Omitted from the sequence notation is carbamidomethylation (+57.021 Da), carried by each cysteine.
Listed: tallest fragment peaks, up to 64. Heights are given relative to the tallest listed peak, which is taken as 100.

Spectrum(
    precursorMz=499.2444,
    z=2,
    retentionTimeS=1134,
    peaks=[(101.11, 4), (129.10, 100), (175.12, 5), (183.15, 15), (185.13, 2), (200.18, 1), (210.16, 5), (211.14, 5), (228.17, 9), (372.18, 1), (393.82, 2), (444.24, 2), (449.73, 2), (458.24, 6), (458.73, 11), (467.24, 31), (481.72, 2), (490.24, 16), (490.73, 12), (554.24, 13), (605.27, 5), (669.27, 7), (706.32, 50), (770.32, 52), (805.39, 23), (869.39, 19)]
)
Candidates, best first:
- KVTDTM(ox)MR - 50%
- KVTDTMM(ox)R - 50%
Precursor neutral mass: 996.474 Da
Fragment assignments (first sequence): y1 = 175.12; y4 = 554.24; y5 = 669.27; y6 = 770.32; y7 = 869.39; b2 = 228.17; b4 = 444.24; y5-CH4SO = 605.27; y6-CH4SO = 706.32; y7-CH4SO = 805.39; b2-H2O = 210.16; b2-NH3 = 211.14; a1 = 101.11; a2 = 200.18; p-CH4SO^2 = 467.24; p-H2O^2 = 490.24; p-NH3^2 = 490.73

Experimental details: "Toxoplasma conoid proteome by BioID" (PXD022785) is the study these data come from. Sample: Toxoplasma gondii RH. For digestion, trypsin was used. Instrument used: Q Exactive.